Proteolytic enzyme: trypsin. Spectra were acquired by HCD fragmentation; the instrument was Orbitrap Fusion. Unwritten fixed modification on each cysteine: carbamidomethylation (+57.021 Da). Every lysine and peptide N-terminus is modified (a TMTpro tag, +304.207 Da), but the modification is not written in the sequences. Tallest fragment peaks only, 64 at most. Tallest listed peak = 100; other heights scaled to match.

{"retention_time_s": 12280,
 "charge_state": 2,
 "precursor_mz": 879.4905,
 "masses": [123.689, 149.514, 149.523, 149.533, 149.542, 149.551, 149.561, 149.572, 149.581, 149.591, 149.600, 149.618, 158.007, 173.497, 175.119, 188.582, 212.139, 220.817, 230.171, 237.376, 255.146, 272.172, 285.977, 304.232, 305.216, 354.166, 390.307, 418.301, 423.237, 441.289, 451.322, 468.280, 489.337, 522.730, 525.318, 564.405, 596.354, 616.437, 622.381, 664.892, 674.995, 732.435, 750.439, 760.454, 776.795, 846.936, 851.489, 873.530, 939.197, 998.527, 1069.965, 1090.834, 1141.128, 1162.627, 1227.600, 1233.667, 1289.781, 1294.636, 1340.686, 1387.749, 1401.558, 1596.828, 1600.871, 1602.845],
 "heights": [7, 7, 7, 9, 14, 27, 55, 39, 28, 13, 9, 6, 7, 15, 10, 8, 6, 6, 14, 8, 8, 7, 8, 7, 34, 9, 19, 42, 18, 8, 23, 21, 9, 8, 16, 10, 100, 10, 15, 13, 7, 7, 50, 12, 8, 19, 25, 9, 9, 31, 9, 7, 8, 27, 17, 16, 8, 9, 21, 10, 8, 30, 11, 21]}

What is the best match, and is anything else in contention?
ILNDLSSDAPGVPR [99%]

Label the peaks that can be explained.
175.119 y1; 255.146 y2-NH3; 272.172 y2; 305.216 intact tag; 390.307 a1; 418.301 b1; 525.318 y5; 596.354 y6; 760.454 b4; 873.530 b5; 998.527 y10; 1162.627 b8; 1227.600 y12; 1233.667 b9; 1340.686 y13; 1387.749 b11

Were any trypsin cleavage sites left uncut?
It has none.